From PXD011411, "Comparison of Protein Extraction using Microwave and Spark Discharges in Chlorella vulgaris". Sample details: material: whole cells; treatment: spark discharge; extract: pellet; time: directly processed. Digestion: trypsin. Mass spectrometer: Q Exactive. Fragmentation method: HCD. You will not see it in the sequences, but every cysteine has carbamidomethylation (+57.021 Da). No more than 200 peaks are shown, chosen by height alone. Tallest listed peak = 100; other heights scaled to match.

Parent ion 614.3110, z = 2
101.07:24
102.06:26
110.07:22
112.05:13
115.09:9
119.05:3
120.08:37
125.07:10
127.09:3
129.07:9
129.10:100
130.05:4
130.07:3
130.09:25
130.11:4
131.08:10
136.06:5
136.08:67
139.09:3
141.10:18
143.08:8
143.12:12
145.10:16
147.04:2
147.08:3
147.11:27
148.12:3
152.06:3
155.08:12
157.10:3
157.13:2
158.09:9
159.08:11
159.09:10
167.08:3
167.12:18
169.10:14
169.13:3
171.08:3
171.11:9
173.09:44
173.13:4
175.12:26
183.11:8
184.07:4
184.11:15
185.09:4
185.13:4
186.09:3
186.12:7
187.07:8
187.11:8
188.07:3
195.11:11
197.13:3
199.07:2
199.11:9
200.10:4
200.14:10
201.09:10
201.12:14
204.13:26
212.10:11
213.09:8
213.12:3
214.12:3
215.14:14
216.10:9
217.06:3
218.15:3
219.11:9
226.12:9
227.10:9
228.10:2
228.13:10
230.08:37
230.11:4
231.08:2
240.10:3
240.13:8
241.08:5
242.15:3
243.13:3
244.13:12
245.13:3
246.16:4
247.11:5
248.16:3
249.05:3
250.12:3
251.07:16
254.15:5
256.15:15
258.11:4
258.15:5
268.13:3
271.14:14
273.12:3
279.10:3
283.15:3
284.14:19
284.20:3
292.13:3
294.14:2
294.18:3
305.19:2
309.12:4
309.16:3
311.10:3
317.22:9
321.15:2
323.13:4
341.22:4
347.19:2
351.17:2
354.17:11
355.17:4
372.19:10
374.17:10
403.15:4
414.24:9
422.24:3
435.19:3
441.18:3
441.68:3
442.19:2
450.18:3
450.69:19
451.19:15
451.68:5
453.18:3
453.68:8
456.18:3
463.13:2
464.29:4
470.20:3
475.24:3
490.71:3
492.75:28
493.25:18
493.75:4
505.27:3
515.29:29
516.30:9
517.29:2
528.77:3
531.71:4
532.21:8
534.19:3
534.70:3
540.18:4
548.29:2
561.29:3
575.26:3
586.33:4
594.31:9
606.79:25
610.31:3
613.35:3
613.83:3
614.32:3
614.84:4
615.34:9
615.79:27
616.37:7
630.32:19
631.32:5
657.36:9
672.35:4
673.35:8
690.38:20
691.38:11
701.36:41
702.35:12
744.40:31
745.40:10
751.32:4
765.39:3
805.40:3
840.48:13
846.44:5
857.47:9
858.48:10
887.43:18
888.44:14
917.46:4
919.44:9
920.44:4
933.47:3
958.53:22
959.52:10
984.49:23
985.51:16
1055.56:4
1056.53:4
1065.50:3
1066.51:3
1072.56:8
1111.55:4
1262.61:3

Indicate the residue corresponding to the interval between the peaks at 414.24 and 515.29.
The peaks are 101.05 apart, matching threonine (T) with residue mass 101.05.

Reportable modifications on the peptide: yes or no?
The answer is no.

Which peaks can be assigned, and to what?
173.09 → b2+
701.36 → y7+
515.29 → y5+
492.75 → y9++
175.12 → y1+
984.49 → y9+
630.32 → y6+
887.43 → y8+
493.25 → y9++ iso1
145.10 → a2+
888.44 → y8+ iso1
244.13 → b3+
155.08 → b2-H2O+
159.09 → imm. W
226.12 → b3-H2O+
414.24 → y4+
158.09 → y1-NH3+
240.13 → AAP internal
631.32 → y6+ iso1
355.17 → APW internal
246.16 → y2+

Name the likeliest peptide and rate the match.
TAAPWADTPAAR (prob. 99%)

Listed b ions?
b2 and b3.

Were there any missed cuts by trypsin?
No site was missed.

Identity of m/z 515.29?
m/z 515.29 is due to y5+, that is, the last 5 residues (TPAAR), charge 1+.